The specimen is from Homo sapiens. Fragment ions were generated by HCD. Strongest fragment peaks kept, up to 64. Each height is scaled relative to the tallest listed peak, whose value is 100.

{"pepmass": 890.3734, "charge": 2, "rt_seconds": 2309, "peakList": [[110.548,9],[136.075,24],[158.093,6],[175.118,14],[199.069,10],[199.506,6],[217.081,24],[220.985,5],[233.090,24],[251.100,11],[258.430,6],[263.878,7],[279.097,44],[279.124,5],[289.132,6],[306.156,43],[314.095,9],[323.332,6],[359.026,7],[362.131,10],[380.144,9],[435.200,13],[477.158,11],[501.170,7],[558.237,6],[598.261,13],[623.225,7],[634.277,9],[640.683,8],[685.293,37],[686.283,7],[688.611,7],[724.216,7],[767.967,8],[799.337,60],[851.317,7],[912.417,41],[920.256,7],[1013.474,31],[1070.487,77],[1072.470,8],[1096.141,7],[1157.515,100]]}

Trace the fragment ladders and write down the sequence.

A precursor at m/z 890.3734 with charge 2+ means a neutral mass of 1778.732 Da.

y series read C-terminus first; origin at water plus a proton (19.018):
y1 175.118: +156.100 = R
y2 306.156: +131.038 = M
y3 435.200: +129.044 = E
y4 598.261: +163.061 = Y
y5 685.293: +87.032 = S
y6 799.337: +114.044 = N
y7 912.417: +113.080 = L/I
y8 1013.474: +101.057 = T
y9 1070.487: +57.013 = G
y10 1157.515: +87.028 = S
From: last y ion; to: whole peptide (MH+); difference: 622.22 = an unresolved gap

The b series is read from the N-terminus and starts from a proton (1.007):
b2 279.097: +278.090 = a gap, perhaps D + Y, or F + M, or M + M(+15.99)
b3 380.144: +101.047 = T
b5 623.225: +243.081 = a gap, perhaps D + Q, or E + N, or G + W

Together the steps give [gap 278.090]T[gap 243.081]SGTLNSYEMR, with each open stretch written as its mass. L stands for leucine or isoleucine, which have the same mass.

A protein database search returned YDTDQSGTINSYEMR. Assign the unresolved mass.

Gap 278.090 -> YD (278.090)
Gap 243.081 -> DQ (243.086)
Total: 1778.742 Da calculated, 1778.732 Da from the precursor.

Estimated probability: 99%
Assigned peaks: 136.08 -> immonium Y; 158.09 -> y1-NH3; 175.12 -> y1; 199.07 -> internal DT-H2O; 217.08 -> internal DT; 251.10 -> a2; 279.10 -> b2; 289.13 -> y2-NH3; 306.16 -> y2; 362.13 -> b3-H2O; 380.14 -> b3; 435.20 -> y3; 477.16 -> b4-H2O; 598.26 -> y4; 623.23 -> b5; 685.29 -> y5; 799.34 -> y6; 912.42 -> y7; 1013.47 -> y8; 1070.49 -> y9; 1157.52 -> y10